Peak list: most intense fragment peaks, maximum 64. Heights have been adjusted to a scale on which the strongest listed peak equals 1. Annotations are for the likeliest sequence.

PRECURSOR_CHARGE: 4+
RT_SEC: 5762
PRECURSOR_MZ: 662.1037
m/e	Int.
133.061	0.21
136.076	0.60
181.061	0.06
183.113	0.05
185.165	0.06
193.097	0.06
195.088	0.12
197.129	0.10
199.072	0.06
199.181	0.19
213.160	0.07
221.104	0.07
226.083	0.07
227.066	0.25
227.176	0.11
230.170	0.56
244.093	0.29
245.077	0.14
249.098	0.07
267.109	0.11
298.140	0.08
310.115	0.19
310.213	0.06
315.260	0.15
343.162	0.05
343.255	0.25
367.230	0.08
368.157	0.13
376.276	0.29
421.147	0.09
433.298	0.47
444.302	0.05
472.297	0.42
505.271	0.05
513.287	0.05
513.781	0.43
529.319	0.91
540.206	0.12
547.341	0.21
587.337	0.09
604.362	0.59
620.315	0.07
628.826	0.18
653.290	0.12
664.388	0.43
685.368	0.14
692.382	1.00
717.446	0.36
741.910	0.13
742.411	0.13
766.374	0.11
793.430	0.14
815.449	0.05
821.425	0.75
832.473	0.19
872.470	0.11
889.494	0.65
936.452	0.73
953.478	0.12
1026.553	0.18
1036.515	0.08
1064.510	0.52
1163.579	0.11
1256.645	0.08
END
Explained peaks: 376.28: y1+, 433.30: y2+, 547.34: y3+, 604.36: y4+, 717.45: y5+, 832.47: y6+, 889.49: y7+, 1026.55: y8+, 513.78: y8++, 1256.65: y10+, 628.83: y10++, 685.37: y11++, 741.91: y12++, 343.26: b1+, 472.30: b2+, 529.32: b3+, 692.38: b4+, 821.43: b5+, 936.45: b6+, 1064.51: b7+, 1163.58: b8+, 587.34: y4-NH3+, 815.45: y6-NH3+, 872.47: y7-NH3+, 505.27: y8-NH3++, 620.32: y10-NH3++, 315.26: a1+, 444.30: a2+, 664.39: a4+, 793.43: a5+, 1036.52: a7+, 185.17: VL-CO internal, 195.09: HG internal, 199.18: LI-CO internal, 213.16: VL internal, 227.07: ED-H2O internal, 227.18: LI internal, 244.09: DQ internal, 245.08: ED internal, 249.10: EH-H2O internal, 267.11: EH internal, 310.12: HGD internal, 343.16: DQV internal, 368.16: TEH internal, 136.08: imm Y, 230.17: intact tag, 742.41: y12++ M+1
Proposed peptide: (+229.16)-IEGYEDQVLITEHGDLGNGK(+229.16)
How sure: secure
Chemical formula: C110[13C]8H187N27[15N]2O39 | Monoisotopic mass: 2644.3750 Da | Intensity explained: 90% | Backbone bonds with an ion: 18 of 19 | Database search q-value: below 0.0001 | Protein: F-actin-capping protein subunit alpha-2 (Capza2, P47754) | Residues: 67-86 | Neutral mass: 2644.386 Da

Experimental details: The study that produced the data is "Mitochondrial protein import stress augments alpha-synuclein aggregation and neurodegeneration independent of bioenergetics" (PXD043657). The sample originates from Mus musculus. Recorded for this sample: material: spinal cord, Triton X-100 insoluble fraction; extract: 0.5% Triton X-100 insoluble fraction. Digestion was done with trypsin. Mass spectrometer: Orbitrap Fusion Lumos.